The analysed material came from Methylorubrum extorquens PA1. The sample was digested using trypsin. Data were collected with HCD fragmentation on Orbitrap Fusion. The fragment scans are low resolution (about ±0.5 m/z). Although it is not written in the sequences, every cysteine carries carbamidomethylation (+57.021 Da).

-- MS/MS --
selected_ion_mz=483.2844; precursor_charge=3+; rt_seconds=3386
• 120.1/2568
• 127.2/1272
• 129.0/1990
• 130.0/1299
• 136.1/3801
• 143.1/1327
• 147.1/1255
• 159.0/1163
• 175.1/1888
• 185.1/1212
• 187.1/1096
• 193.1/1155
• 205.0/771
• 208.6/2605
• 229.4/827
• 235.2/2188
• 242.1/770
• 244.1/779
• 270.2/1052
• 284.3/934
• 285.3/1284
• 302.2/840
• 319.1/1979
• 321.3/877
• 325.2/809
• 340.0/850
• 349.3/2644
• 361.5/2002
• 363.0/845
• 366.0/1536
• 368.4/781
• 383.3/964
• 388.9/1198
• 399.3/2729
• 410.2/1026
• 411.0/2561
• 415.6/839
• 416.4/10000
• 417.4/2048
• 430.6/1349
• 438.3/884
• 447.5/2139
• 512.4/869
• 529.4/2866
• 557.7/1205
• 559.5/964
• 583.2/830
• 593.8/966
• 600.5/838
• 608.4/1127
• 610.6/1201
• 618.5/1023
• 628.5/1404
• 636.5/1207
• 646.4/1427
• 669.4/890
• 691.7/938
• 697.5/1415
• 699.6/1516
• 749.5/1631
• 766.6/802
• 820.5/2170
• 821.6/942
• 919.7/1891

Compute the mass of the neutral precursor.
Computed: 1446.831 Da. Method: (m/z − 1.00728) × 3.

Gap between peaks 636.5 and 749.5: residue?
The residue matching the gap of 113.0 is leucine or isoleucine (L/I), residue mass 113.1.

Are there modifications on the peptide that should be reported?
No, nothing to report.

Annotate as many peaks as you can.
{"175.1": "y1+", "416.4": "y4+", "529.4": "y5+", "628.5": "y6+", "699.6": "y7+", "187.1": "b2+", "636.5": "b6+", "749.5": "b7+", "820.5": "b8+", "411.0": "b8++", "919.7": "b9+", "244.1": "y2-H2O+", "302.2": "y3-NH3+", "512.4": "y5-NH3+", "325.2": "b3-H2O+", "319.1": "y3+ or b6++", "417.4": "y4+ iso1", "821.6": "b8+ iso1"}

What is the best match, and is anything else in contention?
EGRPPVLAVLPGSR
Probability: 99%

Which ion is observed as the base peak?
The peak at m/z 416.4 is the ion y4+, which here means the last 4 residues (PGSR), charge 1+.

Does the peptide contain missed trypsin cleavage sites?
Count: 0.

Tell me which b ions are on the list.
b2, b6, b7, b8 and b9.

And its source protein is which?
Lipid-A-disaccharide synthase (lpxB, A0AAX3WGX4), residues 187 to 200.